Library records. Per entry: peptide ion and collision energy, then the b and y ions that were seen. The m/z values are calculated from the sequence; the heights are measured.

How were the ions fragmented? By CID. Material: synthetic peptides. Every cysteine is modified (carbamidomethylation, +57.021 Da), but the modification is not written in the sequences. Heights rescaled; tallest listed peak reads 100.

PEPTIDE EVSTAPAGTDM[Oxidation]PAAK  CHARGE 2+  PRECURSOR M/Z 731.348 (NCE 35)
386.240=3 (y4)
488.235=23 (b5)
523.253=3 (y11++)
533.275=2 (y5)
573.777=2 (y12++)
617.293=9 (y13++)
648.302=2 (y6)
656.325=1 (b7)
713.346=12 (b8)
749.350=2 (y7)
806.371=8 (y8)
877.408=2 (y9)
974.461=100 (y10)
1045.498=6 (y11)
1076.456=2 (b11)
1146.546=2 (y12)
1233.578=2 (y13)
1315.583=2 (b14)

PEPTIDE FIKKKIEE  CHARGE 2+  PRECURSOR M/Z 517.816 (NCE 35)
148.060=2 (y1)
259.178=12 (b4++)
261.160=20 (b2)
277.103=6 (y2)
379.768=16 (b6++)
387.740=46 (y6++)
389.255=2 (b3)
390.187=2 (y3)
444.289=100 (b7++)
645.445=7 (b5)
646.377=50 (y5)
758.529=21 (b6)
774.472=86 (y6)
887.571=9 (b7)

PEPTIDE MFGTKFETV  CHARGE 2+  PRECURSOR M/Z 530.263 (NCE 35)
219.134=8 (y2)
279.116=31 (b2)
336.138=4 (b3)
421.199=1 (b7++)
437.185=5 (b4)
464.742=7 (y8++)
471.723=19 (b8++)
495.245=3 (y4)
565.280=3 (b5)
623.340=7 (y5)
712.349=2 (b6)
724.388=5 (y6)
781.409=100 (y7)
841.391=16 (b7)
928.477=18 (y8)
942.439=15 (b8)

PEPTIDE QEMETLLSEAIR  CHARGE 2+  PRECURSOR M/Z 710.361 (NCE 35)
258.108=7 (b2)
288.203=8 (y2)
359.240=13 (y3)
389.149=4 (b3)
488.283=23 (y4)
516.290=2 (y9++)
518.192=6 (b4)
575.315=100 (y5)
581.810=5 (y10++)
619.239=4 (b5)
646.332=5 (y11++)
688.399=74 (y6)
732.323=8 (b6)
801.483=25 (y7)
845.407=15 (b7)
902.531=37 (y8)
932.439=5 (b8)
1031.573=15 (y9)
1061.482=3 (b9)
1132.519=5 (b10)
1162.614=27 (y10)
1245.603=5 (b11)
1291.656=1 (y11)

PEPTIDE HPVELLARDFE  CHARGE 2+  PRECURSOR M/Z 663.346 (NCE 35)
235.119=35 (b2)
288.661=2 (b5++)
295.129=3 (y2)
334.187=3 (b3)
410.156=2 (y3)
458.772=7 (b8++)
463.230=3 (b4)
496.756=1 (y8++)
516.285=19 (b9++)
546.290=2 (y9++)
566.257=9 (y4)
576.314=6 (b5)
589.819=37 (b10++)
594.817=100 (y10++)
637.294=19 (y5)
689.398=5 (b6)
750.378=17 (y6)
760.435=5 (b7)
863.462=18 (y7)
916.536=3 (b8)
992.505=53 (y8)
1031.563=2 (b9)
1091.573=93 (y9)
1188.626=35 (y10)

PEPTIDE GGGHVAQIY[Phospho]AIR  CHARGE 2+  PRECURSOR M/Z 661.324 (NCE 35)
288.203=2 (y2)
309.131=13 (b4)
359.240=4 (y3)
408.199=37 (b5)
479.236=19 (b6)
574.268=2 (b11++)
575.792=19 (y9++)
602.270=18 (y4)
604.303=23 (y10++)
607.295=12 (b7)
632.814=5 (y11++)
715.354=18 (y5)
720.379=11 (b8)
843.412=4 (y6)
914.450=100 (y7)
963.408=4 (b9)
1013.518=28 (y8)
1034.446=3 (b10)
1147.530=8 (b11)

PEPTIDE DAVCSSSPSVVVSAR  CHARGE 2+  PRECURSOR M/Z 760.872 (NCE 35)
286.140=7 (b3)
333.188=19 (y3)
432.257=21 (y4)
446.170=10 (b4)
531.325=30 (y5)
533.202=9 (b5)
618.306=64 (y12++)
620.234=11 (b6)
630.393=3 (y6)
667.840=30 (y13++)
703.359=2 (y14++)
707.266=31 (b7)
717.425=4 (y7)
804.319=2 (b8)
814.478=100 (y8)
891.351=1 (b9)
901.510=44 (y9)
988.542=33 (y10)
990.420=13 (b10)
1075.574=38 (y11)
1089.488=15 (b11)
1188.557=19 (b12)
1235.605=22 (y12)
1275.589=3 (b13)
1346.626=2 (b14)